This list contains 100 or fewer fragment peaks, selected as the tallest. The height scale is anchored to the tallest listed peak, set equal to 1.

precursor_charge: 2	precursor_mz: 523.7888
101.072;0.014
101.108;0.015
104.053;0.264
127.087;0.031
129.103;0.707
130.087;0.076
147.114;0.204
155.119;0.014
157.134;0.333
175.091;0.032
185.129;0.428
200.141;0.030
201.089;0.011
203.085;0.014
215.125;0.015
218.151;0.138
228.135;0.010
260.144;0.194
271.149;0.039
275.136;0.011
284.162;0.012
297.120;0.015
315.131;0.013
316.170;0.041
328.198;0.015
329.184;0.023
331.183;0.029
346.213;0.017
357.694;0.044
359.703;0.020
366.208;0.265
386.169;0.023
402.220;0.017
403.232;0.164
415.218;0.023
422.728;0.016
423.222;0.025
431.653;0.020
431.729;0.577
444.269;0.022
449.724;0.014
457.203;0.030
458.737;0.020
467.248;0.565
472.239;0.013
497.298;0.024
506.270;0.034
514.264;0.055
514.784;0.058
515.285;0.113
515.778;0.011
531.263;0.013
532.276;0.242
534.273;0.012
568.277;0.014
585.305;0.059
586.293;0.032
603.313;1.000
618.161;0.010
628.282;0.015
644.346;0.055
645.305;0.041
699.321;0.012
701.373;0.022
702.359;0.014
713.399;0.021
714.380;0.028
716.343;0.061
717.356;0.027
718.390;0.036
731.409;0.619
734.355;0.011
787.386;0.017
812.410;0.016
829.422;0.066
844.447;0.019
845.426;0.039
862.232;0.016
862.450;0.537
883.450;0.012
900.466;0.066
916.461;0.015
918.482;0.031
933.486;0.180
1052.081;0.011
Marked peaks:
147.11	y1 +K
218.15	y2 +A
346.21	y3 +Q
403.23	y4 +G
532.28	y5 +E
603.31	y6 +A
731.41	y7 +K
366.21	y7 2+
862.45	y8 +M
431.73	y8 2+
933.49	y9 +A
467.25	y9 2+
185.13	b2 +LA
316.17	b3 +M
444.27	b4 +K
644.35	b6 +AE
701.37	b7 +G
829.42	b8 +Q
415.22	b8 2+
900.47	b9 +A
129.10	y1-H2O
130.09	y1-NH3
200.14	y2-H2O
328.20	y3-H2O
329.18	y3-NH3
514.26	y5-H2O
585.31	y6-H2O
713.40	y7-H2O
714.38	y7-NH3
357.69	y7-NH3 2+
844.45	y8-H2O
845.43	y8-NH3
422.73	y8-H2O 2+
916.46	y9-NH3
458.74	y9-NH3 2+
497.30	b5-H2O
812.41	b8-NH3
157.13	a2
514.78	p-H2O 2+
175.09	internal AM-CO
201.09	internal AE
203.09	internal AM
260.14	internal MK
297.12	internal EGQ-H2O
315.13	internal EGQ
331.18	internal AMK
386.17	internal AEGQ
402.22	internal AMKA
101.07	Imm-Q
101.11	Imm-K
104.05	Imm-M
Peptide call: LAMKAEGQAK (0.99)
Formula: C44H79N13O14S | Calculated mass: 1045.5590 Da | Precursor error: +3.8 ppm | Explained intensity: 90% | Backbone bonds with an ion: 9 of 9 | Stretches of unproven order: none

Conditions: Sample conditions: material: cells; genotype: wild type; treatment: electron donor: ethanol; dose: 20 mM; medium: sulfate basal medium with cobalt and vitamin B12; time: mid-exponential phase. The protease here was trypsin. MS/MS on Orbitrap Exploris 480, fragmentation by HCD.